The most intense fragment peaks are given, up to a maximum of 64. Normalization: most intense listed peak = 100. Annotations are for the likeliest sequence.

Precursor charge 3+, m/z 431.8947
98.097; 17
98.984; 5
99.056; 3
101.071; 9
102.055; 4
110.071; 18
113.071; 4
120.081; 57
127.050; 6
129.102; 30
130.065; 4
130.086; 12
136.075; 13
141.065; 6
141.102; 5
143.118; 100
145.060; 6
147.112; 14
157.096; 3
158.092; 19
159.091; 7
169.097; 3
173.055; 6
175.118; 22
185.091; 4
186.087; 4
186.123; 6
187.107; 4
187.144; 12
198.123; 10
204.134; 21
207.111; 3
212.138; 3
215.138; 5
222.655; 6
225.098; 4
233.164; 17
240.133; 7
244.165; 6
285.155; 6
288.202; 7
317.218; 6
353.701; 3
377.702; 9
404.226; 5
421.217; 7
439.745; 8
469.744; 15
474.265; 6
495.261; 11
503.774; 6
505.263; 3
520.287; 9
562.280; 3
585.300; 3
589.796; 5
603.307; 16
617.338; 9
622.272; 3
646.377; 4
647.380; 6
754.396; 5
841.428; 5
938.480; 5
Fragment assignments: 147.112 is y1; 204.134 is y2; 317.218 is y3; 617.338 is y5; 754.396 is y6; 377.702 is y6 2+; 841.428 is y7; 421.217 is y7 2+; 938.480 is y8; 469.744 is y8 2+; 505.263 is y9 2+; 562.280 is y10 2+; 285.155 is b2; 129.102 is y1-H2O; 130.086 is y1-NH3; 186.123 is y2-H2O; 187.107 is y2-NH3; 143.118 is a1; 622.272 is int(PSHWN); 110.071 is imm(H); 159.091 is imm(W)
Suggested sequence: (+57.02)-LNAPSHWNLGK
Chance of being right: 85%
Mods: carbamidomethylation on the N-terminus
Calculated monoisotopic mass: 1292.6626 Da
Precursor error: -0.2 ppm
Explained intensity: 44%
Bonds covered: 9 of 10
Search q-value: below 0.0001
Protein: 40S ribosomal protein S4 (PHATRDRAFT_17324, B7FNY3)
Residues: 12-22
Organism: Phaeodactylum tricornutum
Observed mass: 1292.662 Da
Stretches of unproven order: W7-N8

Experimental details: Sample organism: Phaeodactylum tricornutum. Sample details: material: cells. Proteins were proteolysed with trypsin. Data acquired on Q Exactive Plus.